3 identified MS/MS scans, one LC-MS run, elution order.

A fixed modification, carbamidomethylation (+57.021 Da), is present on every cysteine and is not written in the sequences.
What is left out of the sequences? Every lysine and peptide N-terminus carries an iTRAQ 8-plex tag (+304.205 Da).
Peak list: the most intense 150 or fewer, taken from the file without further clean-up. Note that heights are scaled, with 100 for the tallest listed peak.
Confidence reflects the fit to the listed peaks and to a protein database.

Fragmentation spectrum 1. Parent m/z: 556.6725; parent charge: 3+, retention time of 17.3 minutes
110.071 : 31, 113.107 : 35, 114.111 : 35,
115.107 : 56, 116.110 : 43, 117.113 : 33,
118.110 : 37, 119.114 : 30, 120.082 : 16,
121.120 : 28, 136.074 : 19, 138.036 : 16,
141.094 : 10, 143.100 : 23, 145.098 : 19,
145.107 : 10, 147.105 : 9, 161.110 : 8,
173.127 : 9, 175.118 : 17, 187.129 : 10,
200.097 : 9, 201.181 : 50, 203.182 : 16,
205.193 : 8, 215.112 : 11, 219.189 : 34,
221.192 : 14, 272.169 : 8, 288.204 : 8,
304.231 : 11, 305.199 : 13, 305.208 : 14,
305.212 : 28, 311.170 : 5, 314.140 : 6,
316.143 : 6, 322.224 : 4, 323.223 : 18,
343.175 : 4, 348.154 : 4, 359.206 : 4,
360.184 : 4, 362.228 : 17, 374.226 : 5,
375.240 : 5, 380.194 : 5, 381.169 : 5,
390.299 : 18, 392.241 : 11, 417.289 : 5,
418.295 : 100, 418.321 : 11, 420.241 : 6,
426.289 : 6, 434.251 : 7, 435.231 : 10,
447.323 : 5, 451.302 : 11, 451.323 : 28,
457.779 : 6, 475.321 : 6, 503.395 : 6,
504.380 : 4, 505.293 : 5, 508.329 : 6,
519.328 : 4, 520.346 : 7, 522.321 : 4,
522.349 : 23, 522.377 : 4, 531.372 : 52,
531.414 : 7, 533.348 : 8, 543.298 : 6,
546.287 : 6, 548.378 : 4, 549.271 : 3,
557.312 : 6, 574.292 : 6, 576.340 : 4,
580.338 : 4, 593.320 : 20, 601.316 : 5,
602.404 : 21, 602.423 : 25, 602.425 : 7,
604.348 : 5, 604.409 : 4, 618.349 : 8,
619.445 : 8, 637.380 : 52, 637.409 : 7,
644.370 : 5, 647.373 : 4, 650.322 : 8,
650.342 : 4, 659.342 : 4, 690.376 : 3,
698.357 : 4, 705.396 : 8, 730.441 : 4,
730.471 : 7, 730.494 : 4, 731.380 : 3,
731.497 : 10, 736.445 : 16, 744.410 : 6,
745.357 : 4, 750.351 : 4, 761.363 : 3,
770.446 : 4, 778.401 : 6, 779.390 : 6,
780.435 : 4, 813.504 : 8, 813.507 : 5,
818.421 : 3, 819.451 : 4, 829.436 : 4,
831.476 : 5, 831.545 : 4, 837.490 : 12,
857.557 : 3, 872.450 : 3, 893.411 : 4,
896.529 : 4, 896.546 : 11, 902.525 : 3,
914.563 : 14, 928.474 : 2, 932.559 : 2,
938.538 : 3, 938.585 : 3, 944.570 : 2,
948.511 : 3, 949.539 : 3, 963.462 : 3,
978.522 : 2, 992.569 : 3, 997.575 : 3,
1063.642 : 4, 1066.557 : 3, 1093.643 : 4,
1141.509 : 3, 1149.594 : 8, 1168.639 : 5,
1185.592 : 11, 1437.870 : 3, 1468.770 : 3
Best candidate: IIAQTTVDAK
Estimated confidence: secure, 99%
Mass error: -7.3 ppm | Intensity explained: 42% | Residues the ladder does not order: none
Fragment matches: 113.11 tag reporter; 114.11 tag reporter; 115.11 tag reporter; 116.11 tag reporter; 117.11 tag reporter; 118.11 tag reporter; 119.11 tag reporter; 121.12 tag reporter; 305.21 tag ion; 390.30 a1; 418.30 b1; 451.32 y1; 503.40 a2; 522.35 y2; 531.37 b2; 602.42 b3; 637.38 y3; 730.47 b4; 736.45 y4; 813.51 b5-H2O; 837.49 y5; 914.56 b6-H2O; 932.56 b6; 938.54 y6

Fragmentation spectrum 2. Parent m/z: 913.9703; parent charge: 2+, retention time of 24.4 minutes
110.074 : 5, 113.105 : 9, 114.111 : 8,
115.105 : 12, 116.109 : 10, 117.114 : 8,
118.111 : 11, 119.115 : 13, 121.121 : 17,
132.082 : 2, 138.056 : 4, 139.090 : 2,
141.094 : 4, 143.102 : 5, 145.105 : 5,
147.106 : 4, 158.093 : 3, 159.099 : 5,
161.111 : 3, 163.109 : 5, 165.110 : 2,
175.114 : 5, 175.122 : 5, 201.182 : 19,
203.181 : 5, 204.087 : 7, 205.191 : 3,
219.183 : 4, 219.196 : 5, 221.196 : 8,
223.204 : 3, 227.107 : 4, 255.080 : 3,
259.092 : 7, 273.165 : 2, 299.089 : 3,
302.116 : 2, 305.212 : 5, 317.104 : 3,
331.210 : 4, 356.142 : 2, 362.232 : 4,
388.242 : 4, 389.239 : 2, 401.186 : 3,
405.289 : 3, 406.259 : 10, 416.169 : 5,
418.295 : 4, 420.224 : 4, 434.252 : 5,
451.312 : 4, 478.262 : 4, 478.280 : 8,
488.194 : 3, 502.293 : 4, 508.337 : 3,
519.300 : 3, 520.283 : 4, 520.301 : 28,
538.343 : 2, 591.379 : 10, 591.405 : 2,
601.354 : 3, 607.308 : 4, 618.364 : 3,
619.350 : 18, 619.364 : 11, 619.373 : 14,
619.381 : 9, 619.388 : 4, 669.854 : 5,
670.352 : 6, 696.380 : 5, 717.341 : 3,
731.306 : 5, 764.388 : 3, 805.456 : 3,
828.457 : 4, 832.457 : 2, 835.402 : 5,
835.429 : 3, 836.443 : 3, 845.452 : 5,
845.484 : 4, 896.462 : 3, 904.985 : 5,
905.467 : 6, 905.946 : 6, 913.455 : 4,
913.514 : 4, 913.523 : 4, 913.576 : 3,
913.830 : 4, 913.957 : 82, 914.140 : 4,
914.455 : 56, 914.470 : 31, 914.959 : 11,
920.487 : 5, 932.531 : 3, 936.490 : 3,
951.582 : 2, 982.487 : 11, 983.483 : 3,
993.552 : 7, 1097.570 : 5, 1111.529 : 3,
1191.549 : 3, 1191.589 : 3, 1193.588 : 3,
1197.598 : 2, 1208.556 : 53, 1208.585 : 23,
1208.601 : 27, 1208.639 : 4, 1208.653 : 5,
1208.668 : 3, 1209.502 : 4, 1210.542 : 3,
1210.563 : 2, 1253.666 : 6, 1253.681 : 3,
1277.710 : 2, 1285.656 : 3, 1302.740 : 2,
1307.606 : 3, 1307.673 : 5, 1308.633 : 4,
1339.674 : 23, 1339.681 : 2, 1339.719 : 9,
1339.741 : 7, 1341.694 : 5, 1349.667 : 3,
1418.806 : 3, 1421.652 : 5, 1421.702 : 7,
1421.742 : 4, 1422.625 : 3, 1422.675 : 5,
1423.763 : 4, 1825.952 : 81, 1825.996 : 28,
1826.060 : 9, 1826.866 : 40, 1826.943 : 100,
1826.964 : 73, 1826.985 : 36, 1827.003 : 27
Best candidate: TNVPEFGGNEFGVR
Estimated confidence: secure, 99%
Mass error: -0.3 ppm | Intensity explained: 28% | Residues the ladder does not order: G7-N9, G12-V13
Fragment matches: 113.11 tag reporter; 114.11 tag reporter; 115.11 tag reporter; 116.11 tag reporter; 117.11 tag reporter; 118.11 tag reporter; 119.12 tag reporter; 121.12 tag reporter; 158.09 y1-NH3; 175.12 y1; 305.21 tag ion; 331.21 y3; 406.26 b1; 478.28 y4; 502.29 b2-H2O; 520.30 b2; 591.38 a3; 601.35 b3-H2O; 607.31 y5; 619.37 b3; 828.46 b5-NH3; 835.40 y8; 845.45 b5; 904.99 precursor-H2O²⁺; 905.47 precursor-NH3²⁺; 982.49 y9; 983.48 y9 M+1; 1111.53 y10; 1191.55 y11-NH3; 1208.56 y11; 1349.67 b10; 1421.70 y13; 1826.94 precursor

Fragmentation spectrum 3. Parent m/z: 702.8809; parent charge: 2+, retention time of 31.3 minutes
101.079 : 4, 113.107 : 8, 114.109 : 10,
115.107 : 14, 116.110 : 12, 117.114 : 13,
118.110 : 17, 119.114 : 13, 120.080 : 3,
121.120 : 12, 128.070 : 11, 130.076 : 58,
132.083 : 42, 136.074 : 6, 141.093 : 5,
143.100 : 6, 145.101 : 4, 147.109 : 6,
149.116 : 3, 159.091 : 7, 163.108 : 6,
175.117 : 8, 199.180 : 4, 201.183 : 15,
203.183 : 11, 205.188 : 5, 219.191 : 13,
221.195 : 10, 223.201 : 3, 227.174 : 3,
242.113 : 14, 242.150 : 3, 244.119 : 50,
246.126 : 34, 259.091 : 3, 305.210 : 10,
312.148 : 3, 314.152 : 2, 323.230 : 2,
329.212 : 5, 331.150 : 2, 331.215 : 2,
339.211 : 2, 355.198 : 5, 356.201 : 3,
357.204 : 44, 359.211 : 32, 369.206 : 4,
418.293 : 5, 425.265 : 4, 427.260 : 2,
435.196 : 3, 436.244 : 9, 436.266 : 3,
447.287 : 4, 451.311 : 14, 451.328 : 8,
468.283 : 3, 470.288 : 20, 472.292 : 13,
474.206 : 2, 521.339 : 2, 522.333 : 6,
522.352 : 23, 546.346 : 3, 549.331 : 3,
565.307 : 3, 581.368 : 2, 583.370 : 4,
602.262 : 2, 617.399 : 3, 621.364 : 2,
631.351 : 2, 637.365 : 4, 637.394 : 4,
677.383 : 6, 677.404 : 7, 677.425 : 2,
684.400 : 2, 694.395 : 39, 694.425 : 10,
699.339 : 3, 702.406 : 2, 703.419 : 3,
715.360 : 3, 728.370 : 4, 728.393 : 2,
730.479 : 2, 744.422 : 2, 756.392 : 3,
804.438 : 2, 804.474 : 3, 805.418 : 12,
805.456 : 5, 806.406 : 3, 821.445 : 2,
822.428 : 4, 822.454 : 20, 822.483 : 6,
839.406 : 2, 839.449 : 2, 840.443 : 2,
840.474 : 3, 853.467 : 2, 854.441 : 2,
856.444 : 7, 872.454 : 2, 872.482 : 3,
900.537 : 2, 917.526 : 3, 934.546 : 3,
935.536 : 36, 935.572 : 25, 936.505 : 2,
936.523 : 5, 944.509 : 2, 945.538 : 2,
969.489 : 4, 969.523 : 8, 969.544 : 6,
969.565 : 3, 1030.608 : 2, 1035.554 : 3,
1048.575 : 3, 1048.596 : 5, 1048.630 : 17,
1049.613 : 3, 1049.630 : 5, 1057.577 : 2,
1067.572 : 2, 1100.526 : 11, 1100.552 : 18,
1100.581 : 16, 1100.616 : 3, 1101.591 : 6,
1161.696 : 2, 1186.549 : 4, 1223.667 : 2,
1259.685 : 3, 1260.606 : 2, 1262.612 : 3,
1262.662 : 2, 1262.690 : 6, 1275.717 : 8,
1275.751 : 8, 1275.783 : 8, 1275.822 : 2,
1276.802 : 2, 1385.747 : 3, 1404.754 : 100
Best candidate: MLQYINYR
Estimated confidence: probable, 90%
Mass error: -4.7 ppm | Intensity explained: 18% | Residues the ladder does not order: I5-N6
Fragment matches: 113.11 tag reporter; 114.11 tag reporter; 115.11 tag reporter; 116.11 tag reporter; 117.11 tag reporter; 118.11 tag reporter; 119.11 tag reporter; 121.12 tag reporter; 136.07 immonium Y; 175.12 y1; 435.20 y3-NH3; 521.34 a2; 549.33 b2; 565.31 y4; 677.40 b3; 728.37 y5; 822.45 b4-H2O; 839.41 y6-NH3; 840.47 b4; 856.44 y6; 935.54 b5-H2O; 936.52 b5-NH3; 969.52 y7; 1067.57 b6

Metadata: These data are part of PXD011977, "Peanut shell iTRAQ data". Species: Arachis hypogaea. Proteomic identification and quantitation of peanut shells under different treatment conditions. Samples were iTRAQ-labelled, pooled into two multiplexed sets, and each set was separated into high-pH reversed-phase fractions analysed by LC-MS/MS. The sample: run type: fraction series; material: shell; extract: high-pH reversed-phase peptide fraction; itraq channels: mixed treatment conditions. Proteins were proteolysed with trypsin. The instrument was TripleTOF 5600.